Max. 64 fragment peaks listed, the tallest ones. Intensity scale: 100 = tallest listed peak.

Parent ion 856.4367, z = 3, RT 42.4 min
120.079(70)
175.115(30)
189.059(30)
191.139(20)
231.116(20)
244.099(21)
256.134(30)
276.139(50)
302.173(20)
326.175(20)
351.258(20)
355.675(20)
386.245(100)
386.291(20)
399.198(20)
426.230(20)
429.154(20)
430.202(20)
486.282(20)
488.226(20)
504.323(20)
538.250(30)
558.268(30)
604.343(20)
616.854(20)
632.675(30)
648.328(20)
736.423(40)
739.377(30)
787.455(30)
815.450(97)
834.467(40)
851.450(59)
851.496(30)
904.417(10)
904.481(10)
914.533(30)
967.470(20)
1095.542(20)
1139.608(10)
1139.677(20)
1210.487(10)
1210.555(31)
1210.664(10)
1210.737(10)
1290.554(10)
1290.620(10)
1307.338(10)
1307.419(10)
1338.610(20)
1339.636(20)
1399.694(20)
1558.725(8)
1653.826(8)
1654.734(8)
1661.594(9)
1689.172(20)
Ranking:
1. (itraq4)-IQPFGQVPAFQDEDLSLFESR (confidence 99%)
Formula: C114[13C]3H175N28[15N]O36 | Calculated mass: 2566.2826 Da | Cleavages seen: 10 of 20 | Taxon: Corchorus olitorius | Observed mass: 2566.288 Da
Fragment ions: 120.079: Imm-F | 175.115: y1 | 326.175: y5++ | 386.245: b2 | 426.230: y7++ | 430.202: internal QPFG | 538.250: y4 | 787.455: a6 | 815.450: b6 | 834.467: y7-NH3 | 851.450: y7 | 914.533: b7 | 1095.542: y9 | 1210.555: y10 | 1338.610: y11 | 1653.826: y14

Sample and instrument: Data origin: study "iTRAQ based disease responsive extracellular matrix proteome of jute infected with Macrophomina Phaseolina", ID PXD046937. The origin of the sample is Corchorus olitorius. The sample: run type: fraction series; material: seedling extracellular matrix; extract: CaCl2-extracted cell wall proteins; itraq mix: uninfected control (114), Macrophomina phaseolina infected 24 h (115), 48 h (116), 96 h (117); fraction: SCX fraction 6. Digestion: trypsin. Instrument | TripleTOF 6600.